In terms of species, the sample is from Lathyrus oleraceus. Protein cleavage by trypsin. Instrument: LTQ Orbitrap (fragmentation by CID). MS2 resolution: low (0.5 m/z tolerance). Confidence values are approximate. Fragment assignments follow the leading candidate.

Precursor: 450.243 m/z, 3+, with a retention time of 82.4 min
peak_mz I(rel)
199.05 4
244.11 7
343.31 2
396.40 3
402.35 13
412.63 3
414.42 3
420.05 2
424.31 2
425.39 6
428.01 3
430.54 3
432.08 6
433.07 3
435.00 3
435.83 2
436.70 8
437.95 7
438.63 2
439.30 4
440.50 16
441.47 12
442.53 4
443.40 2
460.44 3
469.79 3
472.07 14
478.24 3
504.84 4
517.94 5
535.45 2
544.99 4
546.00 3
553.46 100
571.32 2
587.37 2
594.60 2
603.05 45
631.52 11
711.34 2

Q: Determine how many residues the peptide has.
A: Number of residues: 12.

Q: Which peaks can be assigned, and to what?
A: 402.35 -> y(10)^3, 439.30 -> b(8)^2, 472.07 -> y(4) or y(8)^2, 553.46 -> y(9)^2 or b(10)^2, 571.32 -> y(5), 603.05 -> y(10)^2, 631.52 -> y(11)^2

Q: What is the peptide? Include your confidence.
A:
  SGVYKENVEVPK, very strong

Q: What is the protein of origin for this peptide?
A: pectinesterase (KIW84_045635, A0A9D5AXF5, Pisum sativum), residues 332 to 343.